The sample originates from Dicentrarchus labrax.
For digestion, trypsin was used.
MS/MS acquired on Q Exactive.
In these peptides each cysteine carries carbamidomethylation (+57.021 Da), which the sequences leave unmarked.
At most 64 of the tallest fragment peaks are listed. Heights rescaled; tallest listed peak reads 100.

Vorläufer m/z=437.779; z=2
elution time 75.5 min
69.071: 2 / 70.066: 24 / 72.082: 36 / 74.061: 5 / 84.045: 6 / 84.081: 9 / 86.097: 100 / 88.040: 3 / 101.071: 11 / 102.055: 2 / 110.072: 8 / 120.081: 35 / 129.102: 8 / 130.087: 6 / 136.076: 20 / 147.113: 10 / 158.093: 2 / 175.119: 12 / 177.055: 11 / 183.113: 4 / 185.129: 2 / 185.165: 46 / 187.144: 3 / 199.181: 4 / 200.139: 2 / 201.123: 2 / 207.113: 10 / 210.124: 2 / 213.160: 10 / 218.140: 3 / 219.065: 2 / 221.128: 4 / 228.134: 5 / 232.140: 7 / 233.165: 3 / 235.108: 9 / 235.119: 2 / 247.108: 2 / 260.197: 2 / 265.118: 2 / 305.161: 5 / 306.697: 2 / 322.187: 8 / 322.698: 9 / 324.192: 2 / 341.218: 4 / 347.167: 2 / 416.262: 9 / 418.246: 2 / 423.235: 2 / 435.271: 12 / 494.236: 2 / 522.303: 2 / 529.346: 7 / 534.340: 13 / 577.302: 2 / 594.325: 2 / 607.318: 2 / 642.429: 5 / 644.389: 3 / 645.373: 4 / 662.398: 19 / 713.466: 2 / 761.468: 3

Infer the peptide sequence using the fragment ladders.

Precursor: m/z 437.779; charge: 2+; neutral mass: 873.543 Da.

Reading the y ions from the C-terminus, with water plus a proton (19.018) as the start:
y1 175.119: +156.101 = R
y2 322.187: +147.068 = F
y3 435.271: +113.084 = L/I
y4 534.340: +99.069 = V
y5 662.398: +128.058 = Q
y6 761.468: +99.070 = V
Gap between the last y ion and the whole peptide (MH+): 113.08 = L/I

The b ladder begins at 1.007 (a proton) and is read from the N-terminus:
b2 213.160: +212.153 = maybe L/I + V; order not shown
b3 341.218: +128.058 = Q

The match is LVQVLFR (calculated mass 873.544 Da). The steps do not tell L from I, so the letters chosen there are not shown by the ladders.

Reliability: secure, 99%
Labelled peaks:
Imm-V	72.082
Imm-Q-NH3	84.045
Imm-L/I	86.097
Imm-Q	101.071
Imm-F	120.081
y(1)-NH3	158.093
y(1)	175.119
a(2)	185.165
int(VQ-CO)	200.139
b(2)	213.160
int(VQ)	228.134
y(2)-NH3	305.161
y(2)	322.187
b(3)-NH3	324.192
b(3)	341.218
y(3)-NH3	418.246
y(3)	435.271
y(4)	534.340
y(5)-NH3	645.373
y(5)	662.398
y(6)	761.468